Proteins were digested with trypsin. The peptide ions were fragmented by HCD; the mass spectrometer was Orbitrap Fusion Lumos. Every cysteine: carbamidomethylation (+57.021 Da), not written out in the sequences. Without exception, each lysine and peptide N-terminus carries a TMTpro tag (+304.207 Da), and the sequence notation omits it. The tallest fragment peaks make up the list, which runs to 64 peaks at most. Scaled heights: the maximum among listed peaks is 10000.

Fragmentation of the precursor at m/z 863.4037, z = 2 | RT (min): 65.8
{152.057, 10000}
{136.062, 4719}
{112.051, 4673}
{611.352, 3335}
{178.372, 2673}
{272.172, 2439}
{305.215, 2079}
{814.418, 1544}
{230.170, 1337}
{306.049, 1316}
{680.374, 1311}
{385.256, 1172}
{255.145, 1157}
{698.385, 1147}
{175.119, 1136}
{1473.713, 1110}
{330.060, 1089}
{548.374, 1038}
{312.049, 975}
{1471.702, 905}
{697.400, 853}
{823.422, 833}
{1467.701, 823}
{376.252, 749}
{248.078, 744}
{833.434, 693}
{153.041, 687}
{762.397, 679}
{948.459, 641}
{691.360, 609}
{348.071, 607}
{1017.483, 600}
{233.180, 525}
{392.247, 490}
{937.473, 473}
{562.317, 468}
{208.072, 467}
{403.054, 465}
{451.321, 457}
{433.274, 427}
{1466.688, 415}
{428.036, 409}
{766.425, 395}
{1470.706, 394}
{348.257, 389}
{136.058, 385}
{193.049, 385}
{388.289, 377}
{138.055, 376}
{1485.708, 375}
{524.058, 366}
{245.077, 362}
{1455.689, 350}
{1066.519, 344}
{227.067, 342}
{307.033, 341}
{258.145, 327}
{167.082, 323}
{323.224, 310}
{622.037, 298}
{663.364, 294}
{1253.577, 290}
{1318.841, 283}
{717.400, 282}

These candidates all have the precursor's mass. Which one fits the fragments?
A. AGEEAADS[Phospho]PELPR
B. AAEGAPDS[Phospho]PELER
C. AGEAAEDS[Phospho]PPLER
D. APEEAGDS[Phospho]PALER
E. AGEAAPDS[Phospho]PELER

(A)

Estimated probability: 99%
Peak assignments: 175.12 y1, 255.15 y2-NH3, 272.17 y2, 305.22 tag ion, 348.26 a1, 376.25 b1, 385.26 y3, 433.27 b2, 562.32 b3, 611.35 y5, 663.36 a4, 680.37 y6-H3PO4, 691.36 b4, 762.40 b5, 814.42 precursor-H3PO4 2+, 833.43 b6, 937.47 y9-H3PO4, 948.46 b7, 1017.48 b8-H3PO4, 1066.52 y10-H3PO4